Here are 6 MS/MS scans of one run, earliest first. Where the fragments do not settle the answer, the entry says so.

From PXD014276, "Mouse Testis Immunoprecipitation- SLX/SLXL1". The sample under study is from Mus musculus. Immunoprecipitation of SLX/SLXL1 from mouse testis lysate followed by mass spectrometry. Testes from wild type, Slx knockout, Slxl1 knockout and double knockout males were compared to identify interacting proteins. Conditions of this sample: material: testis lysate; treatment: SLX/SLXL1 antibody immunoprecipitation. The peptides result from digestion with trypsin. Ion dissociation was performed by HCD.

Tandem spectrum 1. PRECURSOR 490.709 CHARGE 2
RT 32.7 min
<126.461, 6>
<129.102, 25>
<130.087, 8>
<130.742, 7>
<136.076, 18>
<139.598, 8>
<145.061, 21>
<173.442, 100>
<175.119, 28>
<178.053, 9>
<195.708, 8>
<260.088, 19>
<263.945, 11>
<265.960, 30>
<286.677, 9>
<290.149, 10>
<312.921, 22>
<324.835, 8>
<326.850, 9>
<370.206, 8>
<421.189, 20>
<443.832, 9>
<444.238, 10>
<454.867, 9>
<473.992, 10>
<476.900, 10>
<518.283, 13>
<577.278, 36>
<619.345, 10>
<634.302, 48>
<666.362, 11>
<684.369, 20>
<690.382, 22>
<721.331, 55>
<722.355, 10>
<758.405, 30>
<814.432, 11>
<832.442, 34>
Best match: SGDSGGVMDR (0.99)
Molecular formula: C36H61N13O17S
Calculated mass: 979.4029 Da
Protein: Peroxisomal ATPase PEX6 (Pex6, Q99LC9)
Protein's organism: Mus musculus
Precursor neutral mass: 979.403 Da
Peaks accounted for:
y1	175.119
y2	290.149
y3	421.189
y5	577.278
y6	634.302
y7	721.331
b2	145.061
b3	260.088

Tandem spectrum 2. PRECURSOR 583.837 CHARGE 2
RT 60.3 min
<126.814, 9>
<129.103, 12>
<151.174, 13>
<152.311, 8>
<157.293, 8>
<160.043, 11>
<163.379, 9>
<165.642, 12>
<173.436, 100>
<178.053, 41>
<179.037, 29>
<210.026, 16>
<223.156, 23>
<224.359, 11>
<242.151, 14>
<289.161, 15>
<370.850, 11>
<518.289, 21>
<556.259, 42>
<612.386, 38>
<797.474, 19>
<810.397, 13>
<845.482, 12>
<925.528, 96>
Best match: IQGANAPLINR (0.90)
Molecular formula: C50H87N17O15
Calculated mass: 1165.6568 Da
Protein: Thioredoxin domain-containing protein 3 (Nme8, Q715T0)
Protein's organism: Mus musculus
Precursor neutral mass: 1165.659 Da
Peaks accounted for:
y2	289.161
y5	612.386
y7	797.474
y9	925.528
b2	242.151

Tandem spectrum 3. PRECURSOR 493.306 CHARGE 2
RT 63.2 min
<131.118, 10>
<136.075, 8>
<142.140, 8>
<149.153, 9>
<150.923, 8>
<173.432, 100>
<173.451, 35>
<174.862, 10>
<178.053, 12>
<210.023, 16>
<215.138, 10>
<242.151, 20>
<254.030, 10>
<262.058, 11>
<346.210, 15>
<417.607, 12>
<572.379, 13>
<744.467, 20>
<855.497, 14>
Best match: LQATLLAQK (0.90)
Molecular formula: C44H80N12O13
Calculated mass: 984.5968 Da
Protein: Adenylate kinase 8 (Ak8, Q32M07)
Protein's organism: Mus musculus
Precursor neutral mass: 984.597 Da
Peaks accounted for:
y3	346.210
y5	572.379
y7	744.467
b2	242.151
y8-NH3	855.497

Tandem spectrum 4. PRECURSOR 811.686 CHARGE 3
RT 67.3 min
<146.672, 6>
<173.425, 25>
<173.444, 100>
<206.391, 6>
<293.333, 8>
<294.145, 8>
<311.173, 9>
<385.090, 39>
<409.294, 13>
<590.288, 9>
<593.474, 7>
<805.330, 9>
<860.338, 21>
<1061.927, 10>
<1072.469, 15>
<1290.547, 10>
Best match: NPVDTGIQC[Carbamidomethyl]SASMSEHEANTER (0.60)
Precursor neutral mass: 2432.036 Da
Peaks accounted for:
y5	590.288
y11	1290.547
y19²⁺	1061.927
b3	311.173
b10	1072.469
y15-NH3²⁺	860.338
b3-NH3	294.145

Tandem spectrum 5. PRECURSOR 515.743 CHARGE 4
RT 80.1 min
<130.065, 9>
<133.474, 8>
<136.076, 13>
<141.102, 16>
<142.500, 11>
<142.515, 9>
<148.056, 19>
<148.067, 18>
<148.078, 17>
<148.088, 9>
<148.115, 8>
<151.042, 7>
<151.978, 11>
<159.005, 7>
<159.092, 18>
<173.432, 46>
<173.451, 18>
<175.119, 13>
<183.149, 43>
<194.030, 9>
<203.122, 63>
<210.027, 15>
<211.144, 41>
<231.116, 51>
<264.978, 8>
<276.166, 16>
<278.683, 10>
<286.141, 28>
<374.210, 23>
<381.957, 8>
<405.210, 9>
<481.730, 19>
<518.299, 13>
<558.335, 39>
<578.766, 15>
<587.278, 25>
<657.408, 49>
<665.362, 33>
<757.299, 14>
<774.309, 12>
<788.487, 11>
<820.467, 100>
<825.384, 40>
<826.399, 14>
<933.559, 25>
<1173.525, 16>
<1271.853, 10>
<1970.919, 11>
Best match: IWTAHYDPNHC[Carbamidomethyl]FIETR (0.99)
Molecular formula: C93H130N26O26S
Calculated mass: 2058.9370 Da
Protein: Alpha-1,3/1,6-mannosyltransferase ALG2 (Alg2, Q9DBE8)
Protein's organism: Mus musculus
Precursor neutral mass: 2058.943 Da
Peaks accounted for:
y1	175.119
y2	276.166
y3	405.210
y4	518.299
y5	665.362
y6	825.384
y7²⁺	481.730
y9²⁺	587.278
y9-NH3²⁺	578.766
immonium Y	136.076
immonium W	159.092

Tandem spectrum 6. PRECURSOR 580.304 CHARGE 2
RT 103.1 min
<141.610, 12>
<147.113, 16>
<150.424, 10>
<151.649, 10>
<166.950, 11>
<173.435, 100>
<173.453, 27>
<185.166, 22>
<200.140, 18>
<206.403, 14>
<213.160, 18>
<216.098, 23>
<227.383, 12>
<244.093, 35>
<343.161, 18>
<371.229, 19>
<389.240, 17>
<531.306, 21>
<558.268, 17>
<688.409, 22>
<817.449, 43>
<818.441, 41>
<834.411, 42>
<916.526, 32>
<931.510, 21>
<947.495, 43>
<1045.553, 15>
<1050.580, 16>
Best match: NEVEWIELK (0.99)
Molecular formula: C53H82N12O17
Calculated mass: 1158.5921 Da
Protein: Predicted gene 1096 (Gm1096, A0ABA7IXB7)
Protein's organism: Mus musculus
Precursor neutral mass: 1158.593 Da
Peaks accounted for:
y1	147.113
y3	389.240
y5	688.409
y6	817.449
y7	916.526
y8	1045.553
b2	244.093
b3	343.161
y3-H2O	371.229
a2	216.098